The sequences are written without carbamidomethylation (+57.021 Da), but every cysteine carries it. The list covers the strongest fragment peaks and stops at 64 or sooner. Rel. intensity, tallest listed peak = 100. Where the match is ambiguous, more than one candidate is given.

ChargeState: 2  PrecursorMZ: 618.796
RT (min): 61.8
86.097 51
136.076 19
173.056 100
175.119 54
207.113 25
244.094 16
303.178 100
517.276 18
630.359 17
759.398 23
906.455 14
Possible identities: {"DGASFEIVDQR": "99%"}
Mods: none
Chemical formula: C52H81N15O20
Share of listed intensity explained: 90%
Bonds covered: 8 of 10
Measured neutral mass: 1235.577 Da
Order not shown by the fragments: D1-G2, V8-D9
Assignments:
86.097 L/I immonium
173.056 b2
175.119 y1
244.094 b3
303.178 y2
517.276 y4
630.359 y5
759.398 y6
906.455 y7

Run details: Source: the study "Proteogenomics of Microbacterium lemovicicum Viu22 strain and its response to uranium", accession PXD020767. Species of origin: Microbacterium sp. LEw-1055. Recorded for this sample: strain: Viu22. Peptides were produced with trypsin as the protease. Instrument for these spectra: Q Exactive HF.